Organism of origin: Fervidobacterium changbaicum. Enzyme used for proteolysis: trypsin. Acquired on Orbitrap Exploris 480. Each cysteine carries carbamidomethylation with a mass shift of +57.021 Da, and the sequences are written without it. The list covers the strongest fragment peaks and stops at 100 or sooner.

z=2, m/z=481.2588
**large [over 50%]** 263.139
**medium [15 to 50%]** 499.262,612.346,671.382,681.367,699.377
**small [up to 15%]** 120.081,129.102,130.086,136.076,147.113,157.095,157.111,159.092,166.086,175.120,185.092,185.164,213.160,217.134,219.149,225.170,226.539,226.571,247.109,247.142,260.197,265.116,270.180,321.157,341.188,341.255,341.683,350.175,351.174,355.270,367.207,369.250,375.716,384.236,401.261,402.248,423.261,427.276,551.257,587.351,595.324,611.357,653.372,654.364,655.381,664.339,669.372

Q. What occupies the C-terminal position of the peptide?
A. F, that is, phenylalanine.

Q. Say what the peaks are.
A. 166.086 -> y1, 263.139 -> y2, 350.175 -> y3, 384.236 -> b3, 499.262 -> b4, 612.346 -> b5, 699.377 -> b6, 367.207 -> b3-NH3, 595.324 -> b5-NH3, 681.367 -> b6-H2O, 341.188 -> b6-H2O++, 341.683 -> b6-NH3++, 671.382 -> a6, 157.095 -> internal-SP-CO, 185.092 -> internal-SP, 120.081 -> immonium F

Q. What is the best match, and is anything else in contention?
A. {"RINDLSPF": "confident"}

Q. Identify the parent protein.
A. NADP-binding protein (CBS1_07510, A0ABX5QTJ1), residues 159 to 166.

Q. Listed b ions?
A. b3, b4, b5 and b6.

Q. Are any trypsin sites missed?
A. The peptide has 1, after R1.

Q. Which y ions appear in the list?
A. y1, y2 and y3.